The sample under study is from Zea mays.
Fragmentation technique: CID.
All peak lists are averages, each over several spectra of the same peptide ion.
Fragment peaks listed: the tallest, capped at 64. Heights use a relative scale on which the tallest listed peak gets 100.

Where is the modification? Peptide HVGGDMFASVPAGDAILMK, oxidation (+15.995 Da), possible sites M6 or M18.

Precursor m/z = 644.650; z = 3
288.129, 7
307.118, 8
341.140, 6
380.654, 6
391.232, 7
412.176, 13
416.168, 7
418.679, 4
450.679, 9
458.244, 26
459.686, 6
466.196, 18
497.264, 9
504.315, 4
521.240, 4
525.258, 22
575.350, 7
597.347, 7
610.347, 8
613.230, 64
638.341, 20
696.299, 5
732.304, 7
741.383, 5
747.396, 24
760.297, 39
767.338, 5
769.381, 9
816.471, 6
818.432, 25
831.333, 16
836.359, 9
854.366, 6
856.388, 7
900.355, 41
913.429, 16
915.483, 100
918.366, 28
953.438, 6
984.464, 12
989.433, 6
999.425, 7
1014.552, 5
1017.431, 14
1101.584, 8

b6 at 613.230, b7 at 760.297 and y9 at 915.483 can be explained by M6 but not by M18. The location is M6: HVGGDM[Oxidation]FASVPAGDAILMK.

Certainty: confident
What each peak is: b6(2+) 307.12; int. PAGD 341.14; b7(2+) 380.65; y3 391.23; int. PAGDA 412.18; b8(2+) 416.17; b9-18(2+) 450.68; y9(2+) 458.24; b9(2+) 459.69; b5 466.20; y4 504.32; int. PAGDAI 525.26; y5 575.35; b6 613.23; b7-64 696.30; a7 732.30; y7 747.40; b7 760.30; b8-64 767.34; y8 818.43; b8 831.33; b9-64 854.37; b9-18 900.36; y9 915.48; b9 918.37; b10-64 953.44; a10 989.43; b10-18 999.43; y10 1014.55; b10 1017.43; y11 1101.58